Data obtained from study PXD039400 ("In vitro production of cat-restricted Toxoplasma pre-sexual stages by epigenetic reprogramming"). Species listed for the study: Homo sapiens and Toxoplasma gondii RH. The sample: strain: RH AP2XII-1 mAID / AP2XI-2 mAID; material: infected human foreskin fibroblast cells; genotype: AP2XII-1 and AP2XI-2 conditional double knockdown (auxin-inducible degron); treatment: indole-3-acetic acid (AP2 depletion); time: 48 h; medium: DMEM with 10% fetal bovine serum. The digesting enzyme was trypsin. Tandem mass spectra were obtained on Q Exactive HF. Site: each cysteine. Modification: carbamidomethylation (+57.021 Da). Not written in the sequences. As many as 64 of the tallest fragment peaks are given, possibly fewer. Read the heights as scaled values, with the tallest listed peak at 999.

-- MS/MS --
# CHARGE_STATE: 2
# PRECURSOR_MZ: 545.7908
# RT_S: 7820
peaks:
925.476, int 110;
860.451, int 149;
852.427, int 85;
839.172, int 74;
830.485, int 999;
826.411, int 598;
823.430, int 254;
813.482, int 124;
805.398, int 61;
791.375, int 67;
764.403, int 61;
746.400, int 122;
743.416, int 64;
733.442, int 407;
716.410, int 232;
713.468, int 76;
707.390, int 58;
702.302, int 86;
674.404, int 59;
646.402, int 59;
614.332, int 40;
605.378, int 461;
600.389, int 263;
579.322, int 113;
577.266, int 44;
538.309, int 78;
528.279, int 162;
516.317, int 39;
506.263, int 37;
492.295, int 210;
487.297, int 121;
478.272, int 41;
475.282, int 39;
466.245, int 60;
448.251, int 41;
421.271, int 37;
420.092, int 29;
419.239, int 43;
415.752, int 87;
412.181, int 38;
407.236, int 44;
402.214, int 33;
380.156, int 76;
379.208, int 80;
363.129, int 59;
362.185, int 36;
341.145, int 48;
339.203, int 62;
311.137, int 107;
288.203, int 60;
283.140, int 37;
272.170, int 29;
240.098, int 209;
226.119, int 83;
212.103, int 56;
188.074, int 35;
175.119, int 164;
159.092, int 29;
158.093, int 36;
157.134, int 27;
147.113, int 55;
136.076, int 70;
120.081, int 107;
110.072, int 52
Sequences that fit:
#1 MEPQLLFGR (very high, 99%)
Modified residues: none | Chemical formula: C49H79N13O13S | Calculated monoisotopic mass: 1089.5641 Da | Intensity explained: 40% | Cleavages seen: 6 of 8 | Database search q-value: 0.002 | Protein match: RNA helicase (BN1205_054780, V4Z364) | Protein's organism: Toxoplasma gondii | Measured neutral mass: 1089.567 Da
Explained peaks: 175.119: y1, 379.208: y3, 492.295: y4, 605.378: y5, 733.442: y6, 830.485: y7, 415.752: y7²⁺, 158.093: y1-NH3, 362.185: y3-NH3, 716.410: y6-NH3, 407.236: y7-NH3²⁺, 339.203: int(PQL), 120.081: imm F